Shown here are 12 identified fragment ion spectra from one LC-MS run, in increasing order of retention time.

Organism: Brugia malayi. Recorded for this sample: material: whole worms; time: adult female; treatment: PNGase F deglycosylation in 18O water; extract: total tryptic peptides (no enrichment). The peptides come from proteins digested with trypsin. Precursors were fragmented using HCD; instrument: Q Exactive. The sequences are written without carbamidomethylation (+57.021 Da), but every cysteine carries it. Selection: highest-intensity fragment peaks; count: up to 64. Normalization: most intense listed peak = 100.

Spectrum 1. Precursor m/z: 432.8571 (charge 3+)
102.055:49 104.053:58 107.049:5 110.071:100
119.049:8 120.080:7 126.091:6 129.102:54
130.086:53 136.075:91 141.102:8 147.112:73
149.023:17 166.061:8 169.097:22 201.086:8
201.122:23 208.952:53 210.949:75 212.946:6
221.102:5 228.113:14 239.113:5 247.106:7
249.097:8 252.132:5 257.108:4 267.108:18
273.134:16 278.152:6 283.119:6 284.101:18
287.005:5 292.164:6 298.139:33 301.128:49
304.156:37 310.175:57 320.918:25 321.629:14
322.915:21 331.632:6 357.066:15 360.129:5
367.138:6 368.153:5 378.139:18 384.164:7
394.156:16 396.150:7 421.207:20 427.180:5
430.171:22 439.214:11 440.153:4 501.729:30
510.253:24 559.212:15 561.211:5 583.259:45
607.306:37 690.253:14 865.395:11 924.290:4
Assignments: 102.055 [imm. E] | 104.053 [imm. M] | 110.071 [imm. H] | 129.102 [y1-H2O] | 130.086 [y1-NH3] | 136.075 [imm. Y] | 141.102 [int. PA-CO] | 147.112 [y1] | 169.097 [int. PA] | 201.086 [int. AE] | 239.113 [int. HE-CO] | 249.097 [int. HE-H2O] | 267.108 [int. HE] | 273.134 [int. YH-CO] | 292.164 [y2-H2O] | 298.139 [int. EPA] | 301.128 [int. YH] | 304.156 [y5^2] | 310.175 [y2] | 378.139 [int. HEE-H2O] | 394.156 [b6^2] | 396.150 [int. HEE] | 421.207 [y3-H2O] | 427.180 [precursor-NH3^3] | 430.171 [int. YHE] | 439.214 [y3] | 501.729 [y8^2] | 510.253 [y4] | 559.212 [int. YHEE] | 561.211 [b4] | 583.259 [y9^2] | 607.306 [y5] | 690.253 [b5] | 865.395 [y7]
Best candidate: MYHEEPAEYK [0.99]

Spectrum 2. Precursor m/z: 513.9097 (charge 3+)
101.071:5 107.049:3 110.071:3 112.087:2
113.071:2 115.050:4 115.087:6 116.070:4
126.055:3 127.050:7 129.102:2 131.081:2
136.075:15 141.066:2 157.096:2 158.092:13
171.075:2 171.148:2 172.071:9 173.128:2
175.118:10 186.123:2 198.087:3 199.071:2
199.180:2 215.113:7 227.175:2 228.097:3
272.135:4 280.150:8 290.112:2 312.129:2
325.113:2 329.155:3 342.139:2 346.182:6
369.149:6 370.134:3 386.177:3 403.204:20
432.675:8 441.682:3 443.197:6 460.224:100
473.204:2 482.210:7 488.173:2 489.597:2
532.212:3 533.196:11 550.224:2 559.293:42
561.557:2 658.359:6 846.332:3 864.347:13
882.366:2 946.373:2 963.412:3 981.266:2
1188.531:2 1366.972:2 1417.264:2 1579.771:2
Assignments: 101.071 [a1] | 112.087 [imm. R-NH3] | 115.050 [int. GG] | 129.102 [int. VG-CO] | 136.075 [imm. Y] | 157.096 [int. VG] | 158.092 [y1-NH3] | 172.071 [int. GN] | 175.118 [y1] | 198.087 [b2-H2O] | 199.071 [b2-NH3] | 215.113 [y2-NH3] | 272.135 [y3-NH3] | 280.150 [y7^2] | 329.155 [y4-NH3] | 346.182 [y4] | 369.149 [b4-H2O] | 370.134 [b4-NH3] | 386.177 [y5-NH3] | 403.204 [y5] | 443.197 [y6-NH3] | 460.224 [y6] | 532.212 [b5-H2O] | 533.196 [b5-NH3] | 550.224 [b5] | 559.293 [y7] | 658.359 [y8] | 864.347 [b9-H2O] | 963.412 [b10-H2O]
Best candidate: QSGNYSSGTVVGGGGGR [0.90]

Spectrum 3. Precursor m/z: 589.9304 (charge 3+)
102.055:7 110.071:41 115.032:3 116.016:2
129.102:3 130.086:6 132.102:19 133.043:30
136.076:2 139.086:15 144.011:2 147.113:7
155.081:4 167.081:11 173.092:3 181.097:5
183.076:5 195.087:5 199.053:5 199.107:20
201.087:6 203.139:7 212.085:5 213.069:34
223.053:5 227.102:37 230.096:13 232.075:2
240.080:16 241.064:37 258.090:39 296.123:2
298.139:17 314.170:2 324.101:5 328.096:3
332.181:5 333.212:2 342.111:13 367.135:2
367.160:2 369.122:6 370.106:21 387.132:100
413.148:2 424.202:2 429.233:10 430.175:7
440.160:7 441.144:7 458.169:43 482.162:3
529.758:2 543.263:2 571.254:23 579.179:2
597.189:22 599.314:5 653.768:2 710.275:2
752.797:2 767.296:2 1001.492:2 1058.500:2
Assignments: 102.055 [imm. E] | 110.071 [imm. H] | 129.102 [y1-H2O] | 130.086 [y1-NH3] | 147.113 [y1] | 195.087 [b2] | 333.212 [y3] | 367.135 [b4] | 482.162 [b5] | 529.758 [y10^2] | 579.179 [b6-H2O] | 597.189 [b6] | 599.314 [y5] | 653.768 [b13^2] | 710.275 [b7] | 752.797 [b15-H2O^2] | 767.296 [b8] | 1001.492 [y9] | 1058.500 [y10]
Best candidate: HGGDDDLGSSDIHESVK [0.90]

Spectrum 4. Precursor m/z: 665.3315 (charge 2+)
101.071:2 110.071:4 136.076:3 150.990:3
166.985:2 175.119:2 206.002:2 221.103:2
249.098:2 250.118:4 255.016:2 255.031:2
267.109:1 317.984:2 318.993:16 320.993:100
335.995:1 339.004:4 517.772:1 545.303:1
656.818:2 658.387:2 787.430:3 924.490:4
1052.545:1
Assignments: 101.071 [imm. Q] | 110.071 [imm. H] | 136.076 [imm. Y] | 175.119 [y1] | 250.118 [a2] | 517.772 [y8-H2O^2] | 545.303 [y4] | 656.818 [precursor-NH3^2] | 658.387 [y5] | 787.430 [y6] | 924.490 [y7] | 1052.545 [y8]
Best candidate: NYQHEIEQIR [0.99]

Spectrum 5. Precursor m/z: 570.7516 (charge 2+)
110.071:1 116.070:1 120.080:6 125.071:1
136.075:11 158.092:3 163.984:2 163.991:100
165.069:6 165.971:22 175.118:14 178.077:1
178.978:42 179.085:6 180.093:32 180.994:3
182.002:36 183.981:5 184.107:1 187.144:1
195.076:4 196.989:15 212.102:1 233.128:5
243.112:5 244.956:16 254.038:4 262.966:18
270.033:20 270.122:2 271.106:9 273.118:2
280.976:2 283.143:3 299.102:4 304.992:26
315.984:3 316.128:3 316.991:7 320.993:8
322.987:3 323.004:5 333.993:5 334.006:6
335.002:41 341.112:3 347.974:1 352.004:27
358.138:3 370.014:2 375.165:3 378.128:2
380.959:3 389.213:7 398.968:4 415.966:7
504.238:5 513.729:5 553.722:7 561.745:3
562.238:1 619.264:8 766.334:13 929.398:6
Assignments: 120.080 [imm. F] | 136.075 [imm. Y] | 158.092 [y1-NH3] | 175.118 [y1] | 184.107 [a2] | 195.076 [b2-NH3] | 212.102 [b2] | 273.118 [y2-NH3] | 358.138 [b3-NH3] | 375.165 [b3] | 389.213 [y3] | 504.238 [y4] | 513.729 [y8^2] | 561.745 [precursor-H2O^2] | 562.238 [precursor-NH3^2] | 619.264 [y5] | 766.334 [y6] | 929.398 [y7]
Best candidate: NPYFDDVDR [0.99]

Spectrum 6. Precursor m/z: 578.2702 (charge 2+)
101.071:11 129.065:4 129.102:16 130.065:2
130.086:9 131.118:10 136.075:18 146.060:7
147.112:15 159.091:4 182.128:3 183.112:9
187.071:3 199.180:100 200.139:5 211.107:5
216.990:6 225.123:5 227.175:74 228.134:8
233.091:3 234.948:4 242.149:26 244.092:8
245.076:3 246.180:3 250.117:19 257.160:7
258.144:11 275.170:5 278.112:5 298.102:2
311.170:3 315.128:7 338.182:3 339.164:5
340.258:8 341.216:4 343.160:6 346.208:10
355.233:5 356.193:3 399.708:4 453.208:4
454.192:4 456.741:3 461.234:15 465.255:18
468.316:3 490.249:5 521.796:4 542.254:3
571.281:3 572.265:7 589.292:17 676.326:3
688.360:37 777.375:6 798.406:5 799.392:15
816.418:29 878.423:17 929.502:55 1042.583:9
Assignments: 129.102 [y1-H2O] | 130.086 [y1-NH3] | 136.075 [imm. Y] | 147.112 [y1] | 159.091 [imm. W] | 246.180 [y2] | 250.117 [a2] | 278.112 [b2] | 490.249 [y4] | 676.326 [y5] | 777.375 [y6] | 878.423 [y7]
Best candidate: NYTTWDEVK [0.90]
Further peaks fit a co-eluting peptide: ILLQVQDAQK, charge 2, m/z 578.34; its peaks: 227.175 [b2] | 275.170 [y2] | 340.258 [b3] | 346.208 [y3] | 461.234 [y4] | 468.316 [b4] | 589.292 [y5] | 688.360 [y6] | 816.418 [y7] | 929.502 [y8] | 1042.583 [y9]

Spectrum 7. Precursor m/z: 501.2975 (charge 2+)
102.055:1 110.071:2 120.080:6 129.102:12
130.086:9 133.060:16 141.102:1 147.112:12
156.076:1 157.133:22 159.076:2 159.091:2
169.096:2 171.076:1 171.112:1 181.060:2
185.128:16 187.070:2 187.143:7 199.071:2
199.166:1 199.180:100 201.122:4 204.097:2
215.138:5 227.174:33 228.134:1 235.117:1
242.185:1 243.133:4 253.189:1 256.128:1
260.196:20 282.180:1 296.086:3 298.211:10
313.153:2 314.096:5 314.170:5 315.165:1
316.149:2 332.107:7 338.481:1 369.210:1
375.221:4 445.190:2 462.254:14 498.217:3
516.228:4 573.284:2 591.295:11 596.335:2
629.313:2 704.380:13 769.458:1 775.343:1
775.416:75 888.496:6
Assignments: 102.055 [imm. E] | 129.102 [y1-H2O] | 130.086 [y1-NH3] | 147.112 [y1] | 157.133 [int. IA-CO] | 185.128 [int. IA] | 199.180 [a2] | 215.138 [int. LE-CO] | 227.174 [b2] | 242.185 [y2-H2O] | 243.133 [int. LE] | 260.196 [y2] | 298.211 [b3] | 314.096 [int. ESD-H2O] | 314.170 [int. ALE] | 316.149 [int. SDL] | 332.107 [int. ESD] | 375.221 [y3] | 445.190 [int. LESD] | 462.254 [y4] | 573.284 [y5-H2O] | 591.295 [y5] | 704.380 [y6] | 775.416 [y7] | 888.496 [y8]
Best candidate: LIALESDLK [0.99]

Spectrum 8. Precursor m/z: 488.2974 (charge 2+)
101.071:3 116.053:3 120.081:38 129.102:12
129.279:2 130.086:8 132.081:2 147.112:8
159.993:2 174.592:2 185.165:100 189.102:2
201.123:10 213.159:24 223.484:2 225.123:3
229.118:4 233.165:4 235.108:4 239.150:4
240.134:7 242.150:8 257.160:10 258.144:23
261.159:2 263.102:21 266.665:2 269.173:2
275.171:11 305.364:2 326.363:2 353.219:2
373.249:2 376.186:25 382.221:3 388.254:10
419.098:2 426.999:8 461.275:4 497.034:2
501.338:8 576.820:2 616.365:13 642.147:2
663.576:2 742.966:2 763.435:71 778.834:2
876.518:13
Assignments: 101.071 [imm. Q] | 120.081 [imm. F] | 129.102 [y1-H2O] | 130.086 [y1-NH3] | 147.112 [y1] | 185.165 [a2] | 201.123 [int. DI-CO] | 213.159 [b2] | 229.118 [int. DI] | 233.165 [int. LF-CO] | 235.108 [int. FD-CO] | 242.150 [int. LQ] | 257.160 [y2-H2O] | 258.144 [y2-NH3] | 261.159 [int. LF] | 263.102 [int. FD] | 275.171 [y2] | 376.186 [int. LFD] | 382.221 [y6^2] | 388.254 [y3] | 501.338 [y4] | 616.365 [y5] | 763.435 [y6] | 876.518 [y7]
Best candidate: VLFDILQK [0.99]

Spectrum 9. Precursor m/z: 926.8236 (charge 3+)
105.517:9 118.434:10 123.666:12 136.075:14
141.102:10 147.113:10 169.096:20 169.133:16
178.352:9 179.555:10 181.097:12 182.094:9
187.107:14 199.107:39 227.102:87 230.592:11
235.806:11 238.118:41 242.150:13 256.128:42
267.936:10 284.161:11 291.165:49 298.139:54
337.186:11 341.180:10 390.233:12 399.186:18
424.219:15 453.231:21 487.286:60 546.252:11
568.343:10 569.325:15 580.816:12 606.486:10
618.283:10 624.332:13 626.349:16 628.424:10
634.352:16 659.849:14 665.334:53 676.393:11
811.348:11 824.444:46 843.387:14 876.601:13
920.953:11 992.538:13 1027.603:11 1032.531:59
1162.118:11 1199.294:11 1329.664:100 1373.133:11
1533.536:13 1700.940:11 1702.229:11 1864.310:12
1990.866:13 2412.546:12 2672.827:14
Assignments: 141.102 [int. PA-CO] | 147.113 [y1] | 169.096 [int. PA] | 181.097 [int. PT-H2O] | 187.107 [y2-NH3] | 199.107 [int. PT] | 227.102 [int. PE] | 238.118 [int. GPT-H2O] | 242.150 [b2] | 256.128 [int. GPT] | 284.161 [int. PVS] | 291.165 [y3] | 298.139 [int. PEA] | 341.180 [int. APTA] | 390.233 [y4] | 399.186 [int. EAPT] | 453.231 [b4-NH3] | 487.286 [y5] | 546.252 [int. PTAEF] | 569.325 [b5] | 626.349 [b6] | 634.352 [y6] | 665.334 [y13^2] | 824.444 [b8] | 992.538 [b10] | 1032.531 [y10] | 1329.664 [y13]
Best candidate: QLLDVGPTPASVSALPEAPTAEFPVSGK [0.90]

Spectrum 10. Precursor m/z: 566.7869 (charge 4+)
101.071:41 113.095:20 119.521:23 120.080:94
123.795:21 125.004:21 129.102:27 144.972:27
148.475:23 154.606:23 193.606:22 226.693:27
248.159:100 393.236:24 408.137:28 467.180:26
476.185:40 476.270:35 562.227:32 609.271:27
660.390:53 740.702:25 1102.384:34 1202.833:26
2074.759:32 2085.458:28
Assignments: 101.071 [imm. Q] | 129.102 [y1-H2O] | 248.159 [y2] | 467.180 [b7-H2O^2] | 476.185 [b7^2] | 476.270 [y4] | 562.227 [b4] | 609.271 [b10-NH3^2] | 660.390 [y6]
Best candidate: M(+15.99)REECQTLVAELQALLDTK [0.90]

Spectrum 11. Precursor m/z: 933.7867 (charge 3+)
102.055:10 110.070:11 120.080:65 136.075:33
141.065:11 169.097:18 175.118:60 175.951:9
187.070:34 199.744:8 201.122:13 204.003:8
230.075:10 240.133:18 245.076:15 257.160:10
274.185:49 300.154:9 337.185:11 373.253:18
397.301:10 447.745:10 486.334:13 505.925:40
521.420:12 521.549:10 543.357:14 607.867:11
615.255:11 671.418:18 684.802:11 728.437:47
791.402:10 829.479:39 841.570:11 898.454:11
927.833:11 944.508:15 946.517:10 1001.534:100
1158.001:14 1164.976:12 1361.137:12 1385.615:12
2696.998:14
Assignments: 102.055 [imm. E] | 120.080 [imm. F] | 136.075 [imm. Y] | 175.118 [y1] | 187.070 [int. GE] | 230.075 [int. DN] | 245.076 [int. DE] | 257.160 [y2-NH3] | 274.185 [y2] | 300.154 [int. ALD] | 373.253 [y3] | 486.334 [y4] | 543.357 [y5] | 671.418 [y6] | 728.437 [y7] | 829.479 [y8] | 944.508 [y9] | 1001.534 [y10]
Best candidate: LFYDDNFGVGEALDELGDTGQGLVVR [0.90]

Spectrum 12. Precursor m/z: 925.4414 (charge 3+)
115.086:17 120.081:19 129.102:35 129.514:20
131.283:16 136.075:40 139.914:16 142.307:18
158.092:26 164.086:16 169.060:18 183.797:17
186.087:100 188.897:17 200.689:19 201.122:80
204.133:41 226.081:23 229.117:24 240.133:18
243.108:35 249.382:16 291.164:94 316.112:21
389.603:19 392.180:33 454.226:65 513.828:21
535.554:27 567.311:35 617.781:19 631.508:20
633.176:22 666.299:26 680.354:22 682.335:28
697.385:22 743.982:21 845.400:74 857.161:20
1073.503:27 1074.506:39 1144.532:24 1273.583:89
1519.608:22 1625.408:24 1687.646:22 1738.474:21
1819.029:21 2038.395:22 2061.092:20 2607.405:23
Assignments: 129.102 [y1-H2O] | 136.075 [imm. Y] | 158.092 [a2] | 169.060 [b2-NH3] | 186.087 [b2] | 201.122 [int. LS] | 204.133 [y2] | 226.081 [b3-NH3] | 229.117 [int. ID] | 243.108 [b3] | 291.164 [y3] | 316.112 [int. EAD] | 392.180 [int. DIY] | 454.226 [y4] | 567.311 [y5] | 680.354 [b7-NH3] | 682.335 [y6] | 697.385 [b7] | 845.400 [y7] | 1073.503 [y9] | 1144.532 [y10] | 1273.583 [y11]
Best candidate: NAGIDLLSGDIM(+15.99)DAVEADIYDLYSGK [0.90]